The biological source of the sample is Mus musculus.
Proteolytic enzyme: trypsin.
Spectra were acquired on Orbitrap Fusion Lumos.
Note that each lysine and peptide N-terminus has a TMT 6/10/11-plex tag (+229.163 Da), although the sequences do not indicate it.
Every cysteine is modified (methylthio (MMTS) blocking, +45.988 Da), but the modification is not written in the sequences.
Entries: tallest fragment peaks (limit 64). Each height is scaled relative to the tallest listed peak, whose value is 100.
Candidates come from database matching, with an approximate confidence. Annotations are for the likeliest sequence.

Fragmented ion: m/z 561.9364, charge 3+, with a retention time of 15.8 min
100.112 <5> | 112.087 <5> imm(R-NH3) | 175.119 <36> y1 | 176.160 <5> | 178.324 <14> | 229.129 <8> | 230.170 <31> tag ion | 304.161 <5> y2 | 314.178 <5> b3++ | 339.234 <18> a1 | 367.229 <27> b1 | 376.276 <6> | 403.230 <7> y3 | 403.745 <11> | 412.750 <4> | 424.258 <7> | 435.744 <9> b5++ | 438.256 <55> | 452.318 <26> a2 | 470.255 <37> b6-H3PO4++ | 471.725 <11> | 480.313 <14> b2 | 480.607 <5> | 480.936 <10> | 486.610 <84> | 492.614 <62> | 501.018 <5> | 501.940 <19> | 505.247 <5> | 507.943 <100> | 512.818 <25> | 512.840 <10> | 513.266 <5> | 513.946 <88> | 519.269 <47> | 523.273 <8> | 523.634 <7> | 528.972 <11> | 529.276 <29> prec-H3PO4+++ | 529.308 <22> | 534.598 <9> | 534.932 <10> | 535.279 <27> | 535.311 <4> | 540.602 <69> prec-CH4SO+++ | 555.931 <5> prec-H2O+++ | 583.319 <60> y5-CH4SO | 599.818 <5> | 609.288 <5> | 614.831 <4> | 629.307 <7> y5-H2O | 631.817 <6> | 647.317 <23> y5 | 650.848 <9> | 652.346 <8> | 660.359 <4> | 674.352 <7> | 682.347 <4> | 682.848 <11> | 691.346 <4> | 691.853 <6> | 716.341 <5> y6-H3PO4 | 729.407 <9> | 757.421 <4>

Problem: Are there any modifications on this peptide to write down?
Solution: Yes. What should be reported: oxidation on M3, phosphorylation on S6 and oxidation on M8.

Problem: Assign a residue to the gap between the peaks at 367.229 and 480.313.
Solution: Observed 113.084, residue mass 113.084, matched to leucine or isoleucine (L/I).

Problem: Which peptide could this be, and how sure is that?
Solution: HIM(+15.99)SRS(+79.97)PM(+15.99)VER (near certain)

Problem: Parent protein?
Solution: Synaptopodin (Synpo, Q8CC35), residues 518 to 528.

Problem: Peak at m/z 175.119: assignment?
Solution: m/z 175.119 is due to y1, that is, the last residue (R), charge 1+.

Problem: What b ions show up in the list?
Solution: b1, b2, b3 and b5.